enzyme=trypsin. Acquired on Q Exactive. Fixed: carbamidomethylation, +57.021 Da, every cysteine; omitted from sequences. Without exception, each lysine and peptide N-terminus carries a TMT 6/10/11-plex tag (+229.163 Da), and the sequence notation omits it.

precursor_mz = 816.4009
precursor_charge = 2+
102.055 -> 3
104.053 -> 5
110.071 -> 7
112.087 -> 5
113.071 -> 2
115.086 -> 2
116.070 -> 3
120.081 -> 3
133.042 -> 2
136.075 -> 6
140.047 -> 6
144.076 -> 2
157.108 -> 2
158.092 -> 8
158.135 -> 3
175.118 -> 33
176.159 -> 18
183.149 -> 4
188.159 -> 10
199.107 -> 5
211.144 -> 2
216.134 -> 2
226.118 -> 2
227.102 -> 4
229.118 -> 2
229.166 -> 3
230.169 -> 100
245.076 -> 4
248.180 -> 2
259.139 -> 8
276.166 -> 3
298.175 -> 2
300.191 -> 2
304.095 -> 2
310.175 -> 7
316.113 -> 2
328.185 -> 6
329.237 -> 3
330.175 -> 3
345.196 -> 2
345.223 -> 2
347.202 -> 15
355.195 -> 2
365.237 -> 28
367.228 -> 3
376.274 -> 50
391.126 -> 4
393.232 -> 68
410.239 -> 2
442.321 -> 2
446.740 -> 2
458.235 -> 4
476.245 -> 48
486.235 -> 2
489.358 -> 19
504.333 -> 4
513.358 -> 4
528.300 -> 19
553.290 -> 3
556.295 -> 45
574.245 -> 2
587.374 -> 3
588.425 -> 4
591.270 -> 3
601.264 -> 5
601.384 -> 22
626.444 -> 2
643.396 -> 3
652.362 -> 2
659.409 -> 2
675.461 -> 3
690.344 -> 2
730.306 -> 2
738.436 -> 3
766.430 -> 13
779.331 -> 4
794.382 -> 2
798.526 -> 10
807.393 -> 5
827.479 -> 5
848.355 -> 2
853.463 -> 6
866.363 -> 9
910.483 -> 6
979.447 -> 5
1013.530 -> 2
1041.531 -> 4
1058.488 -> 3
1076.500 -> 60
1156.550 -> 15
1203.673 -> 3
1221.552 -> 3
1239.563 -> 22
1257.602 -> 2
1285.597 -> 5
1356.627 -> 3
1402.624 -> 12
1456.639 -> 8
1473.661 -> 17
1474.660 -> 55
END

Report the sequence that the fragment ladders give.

A neutral mass of 1630.787 Da follows from the precursor at m/z 816.4009 with charge 2+.

y ions in order from the C-terminus, measured from water plus a proton (19.018):
y1 175.118: +156.100 = R
y2 276.166: +101.048 = T
y3 347.202: +71.036 = A
y4 476.245: +129.043 = E
y5 591.270: +115.025 = D
y7 779.331: +188.061 = a gap, perhaps G + M, or S + T
y8 866.363: +87.032 = S
y9 979.447: +113.084 = L/I
y10 1076.500: +97.053 = P
y11 1239.563: +163.063 = Y
From the final y ion to the full peptide (MH+): 392.23 = Y with the terminal +229.16

b-ion series, N-terminus onward, starting at 1.007 (a proton):
b1 393.232: +392.225 = Y with the terminal +229.16
b2 556.295: +163.063 = Y
b4 766.430: +210.135 = a gap, perhaps L/I + P
b5 853.463: +87.033 = S
b6 910.483: +57.020 = G
b7 1041.531: +131.048 = M
b8 1156.550: +115.019 = D
b9 1285.597: +129.047 = E
b10 1356.627: +71.030 = A
Taking water and the last b ion from MH+ leaves 257.16 = a gap, perhaps R + T

The matched sequence, YYPLSGMDEATR, has a theoretical mass of 1630.786 Da. The ladders do not distinguish L from I.

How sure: 99%
Ion assignments: imm E (102.06); imm M (104.05); imm R-17 (112.09); imm Y (136.08); y1-18 (157.11); y1-17 (158.09); y1 (175.12); int(PL-28) (183.15); int(PL) (211.14); cleaved tag (230.17); int(DE) (245.08); y2-17 (259.14); y2 (276.17); int(PLS) (298.18); int(GMD) (304.10); int(DEA) (316.11); y3-17 (330.18); y3 (347.20); int(PLSG) (355.20); a1 (365.24); int(SGMD) (391.13); b1 (393.23); y4-18 (458.24); y4 (476.25); int(PLSGM) (486.24); a2 (528.30); b2 (556.30); y5-17 (574.25); y5 (591.27); int(PLSGMD) (601.26); a4 (738.44); b4 (766.43); y7 (779.33); p-18^2+ (807.39); y8-18 (848.36); b5 (853.46); y8 (866.36); b6 (910.48); y9 (979.45); a7 (1013.53); b7 (1041.53); y10-18 (1058.49); y10 (1076.50); b8 (1156.55); y11-18 (1221.55); y11 (1239.56); a9 (1257.60); b9 (1285.60); b10 (1356.63)